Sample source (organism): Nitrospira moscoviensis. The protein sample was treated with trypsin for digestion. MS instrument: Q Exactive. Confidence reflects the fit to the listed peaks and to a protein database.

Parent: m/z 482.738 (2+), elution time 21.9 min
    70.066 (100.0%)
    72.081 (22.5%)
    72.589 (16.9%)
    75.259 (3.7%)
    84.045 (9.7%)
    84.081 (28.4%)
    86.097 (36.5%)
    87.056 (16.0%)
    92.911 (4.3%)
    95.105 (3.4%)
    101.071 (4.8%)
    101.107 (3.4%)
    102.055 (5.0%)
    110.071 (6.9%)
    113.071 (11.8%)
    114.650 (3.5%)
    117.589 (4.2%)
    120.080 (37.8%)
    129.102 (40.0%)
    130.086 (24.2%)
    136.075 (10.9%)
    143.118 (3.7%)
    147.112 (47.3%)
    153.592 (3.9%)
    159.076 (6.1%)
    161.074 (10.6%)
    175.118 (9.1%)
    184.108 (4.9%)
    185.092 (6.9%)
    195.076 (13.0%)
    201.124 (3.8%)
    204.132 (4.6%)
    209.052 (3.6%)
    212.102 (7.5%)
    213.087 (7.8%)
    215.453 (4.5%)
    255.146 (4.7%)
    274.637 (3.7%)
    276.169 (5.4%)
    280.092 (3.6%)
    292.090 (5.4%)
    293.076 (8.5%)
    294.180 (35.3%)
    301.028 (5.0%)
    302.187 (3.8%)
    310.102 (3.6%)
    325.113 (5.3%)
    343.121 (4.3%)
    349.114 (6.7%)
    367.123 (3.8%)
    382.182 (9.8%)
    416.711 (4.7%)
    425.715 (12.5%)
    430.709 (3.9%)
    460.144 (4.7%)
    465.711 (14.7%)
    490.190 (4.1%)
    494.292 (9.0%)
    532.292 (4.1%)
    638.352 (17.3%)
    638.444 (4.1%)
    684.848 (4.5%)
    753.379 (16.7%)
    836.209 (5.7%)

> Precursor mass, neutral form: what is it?
Mass (neutral) 963.461 Da, computed as (m/z − 1.00728) × 2.

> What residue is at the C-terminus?
Lysine, symbol K.

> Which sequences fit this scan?
NPDGSTVFK
Match confidence: 0.99
Could also be: nothing close

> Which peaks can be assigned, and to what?
147.112 [y1], 294.180 [y2], 494.292 [y4], 638.352 [y6], 753.379 [y7], 425.715 [y8 2+], 212.102 [b2], 129.102 [y1-H2O], 130.086 [y1-NH3], 276.169 [y2-H2O], 416.711 [y8-H2O 2+], 195.076 [b2-NH3], 310.102 [b3-NH3], 367.123 [b4-NH3], 87.056 [a1], 184.108 [a2], 185.092 [internal-PD-CO], 201.124 [internal-TV], 213.087 [internal-PD], 70.066 [immonium P], 72.081 [immonium V], 84.081 [immonium K-NH3], 101.107 [immonium K], 120.080 [immonium F]

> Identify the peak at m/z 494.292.
The ion observed at m/z 494.292 is y4. It represents the last 4 residues (TVFK), charge 1+.

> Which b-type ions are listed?
b2.

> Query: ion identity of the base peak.
m/z 70.066: immonium P, the immonium ion of proline.

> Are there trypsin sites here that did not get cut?
No site was missed.